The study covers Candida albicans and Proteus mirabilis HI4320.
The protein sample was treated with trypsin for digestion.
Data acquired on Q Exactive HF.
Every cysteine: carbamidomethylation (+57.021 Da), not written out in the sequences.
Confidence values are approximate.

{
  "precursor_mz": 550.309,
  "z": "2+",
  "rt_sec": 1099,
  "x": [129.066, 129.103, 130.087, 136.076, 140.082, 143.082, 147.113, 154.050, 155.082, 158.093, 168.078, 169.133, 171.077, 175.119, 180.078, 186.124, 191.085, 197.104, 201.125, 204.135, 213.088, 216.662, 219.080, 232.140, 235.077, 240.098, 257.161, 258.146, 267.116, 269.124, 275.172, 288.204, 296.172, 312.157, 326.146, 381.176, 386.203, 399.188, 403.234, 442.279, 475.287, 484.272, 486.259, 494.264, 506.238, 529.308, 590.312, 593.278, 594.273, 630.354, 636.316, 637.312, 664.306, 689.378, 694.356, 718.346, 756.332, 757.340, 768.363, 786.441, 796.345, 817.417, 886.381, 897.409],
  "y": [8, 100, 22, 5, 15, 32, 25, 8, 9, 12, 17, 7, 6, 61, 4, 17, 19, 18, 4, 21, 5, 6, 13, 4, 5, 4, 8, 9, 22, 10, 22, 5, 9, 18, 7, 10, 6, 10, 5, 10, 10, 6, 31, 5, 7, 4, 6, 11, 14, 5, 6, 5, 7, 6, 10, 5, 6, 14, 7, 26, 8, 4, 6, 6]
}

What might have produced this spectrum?
QGKPVDSIAGK
Match probability: 99%

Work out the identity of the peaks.
147.11 y1 +K, 204.14 y2 +G, 275.17 y3 +A, 475.29 y5 +SI, 590.31 y6 +D, 689.38 y7 +V, 786.44 y8 +P, 129.10 y1-H2O, 130.09 y1-NH3, 186.12 y2-H2O, 257.16 y3-H2O, 258.15 y3-NH3, 168.08 b2-H2O, 296.17 b3-H2O, 694.36 b7-H2O, 158.09 a2, 312.16 internal-PVD, 399.19 internal-PVDS

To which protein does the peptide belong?
peptidylprolyl isomerase (PMI1964, B4F0I2, Proteus mirabilis), residues 728 to 738.

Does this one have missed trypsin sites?
No, none.